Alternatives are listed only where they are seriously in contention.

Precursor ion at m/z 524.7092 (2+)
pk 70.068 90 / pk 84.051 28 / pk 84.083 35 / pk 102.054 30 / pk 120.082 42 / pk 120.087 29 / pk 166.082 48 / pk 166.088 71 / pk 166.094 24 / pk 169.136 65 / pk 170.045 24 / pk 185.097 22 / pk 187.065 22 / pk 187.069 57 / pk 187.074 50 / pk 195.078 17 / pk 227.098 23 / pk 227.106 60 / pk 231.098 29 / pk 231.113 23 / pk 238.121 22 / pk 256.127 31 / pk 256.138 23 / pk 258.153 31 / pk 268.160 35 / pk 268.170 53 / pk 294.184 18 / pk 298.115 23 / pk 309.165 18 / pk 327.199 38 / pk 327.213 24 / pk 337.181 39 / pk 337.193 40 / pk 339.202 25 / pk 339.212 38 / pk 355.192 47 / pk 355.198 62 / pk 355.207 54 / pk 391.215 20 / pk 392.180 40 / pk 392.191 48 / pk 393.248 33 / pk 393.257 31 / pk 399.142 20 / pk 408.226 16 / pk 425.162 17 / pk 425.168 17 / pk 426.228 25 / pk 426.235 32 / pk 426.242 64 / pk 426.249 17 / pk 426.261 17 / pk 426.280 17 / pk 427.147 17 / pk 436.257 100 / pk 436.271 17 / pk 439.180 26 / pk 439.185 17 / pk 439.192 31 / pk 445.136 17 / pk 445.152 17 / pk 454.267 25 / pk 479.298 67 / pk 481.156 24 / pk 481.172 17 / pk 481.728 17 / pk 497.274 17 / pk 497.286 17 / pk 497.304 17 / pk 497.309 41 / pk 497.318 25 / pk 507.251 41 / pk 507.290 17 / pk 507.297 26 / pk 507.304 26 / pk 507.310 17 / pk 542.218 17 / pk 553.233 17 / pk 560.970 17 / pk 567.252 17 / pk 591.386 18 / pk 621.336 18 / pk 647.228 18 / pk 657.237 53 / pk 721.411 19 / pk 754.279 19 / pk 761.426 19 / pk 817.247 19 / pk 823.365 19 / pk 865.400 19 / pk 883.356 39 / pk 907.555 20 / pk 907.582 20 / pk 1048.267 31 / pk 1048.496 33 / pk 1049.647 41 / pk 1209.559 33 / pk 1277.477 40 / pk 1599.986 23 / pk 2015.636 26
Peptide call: EEGEPDPEF (prob. 90%)
Monoisotopic mass: 1047.4033 Da
Mass error: +0.5 ppm
Intensity explained: 14%
Bonds covered: 5 of 8
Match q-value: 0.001
Protein match: Spectrin alpha chain, non-erythrocytic 1 (SPTAN1, Q13813)
Protein's organism: Homo sapiens
Observed mass: 1047.404 Da
Matched peaks:
70.068,P immonium
166.088,y1
657.237,b6
120.082,F immonium
392.180,y3
102.054,a1
231.098,a2
754.279,b7
542.218,b5
445.152,b4
427.147,b4-H2O

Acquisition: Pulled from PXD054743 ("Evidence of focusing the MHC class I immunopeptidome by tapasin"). The biological material was derived from Homo sapiens. Conditions of this sample: strain: LCL 721.220; material: B-lymphoblast cell line; genotype: HLA-B*44:05 with tapasin; extract: MHC class I immunoaffinity purified peptides, acid eluted; fraction: 2. Undigested sample; no protease applied. Acquisition was done on TripleTOF 5600.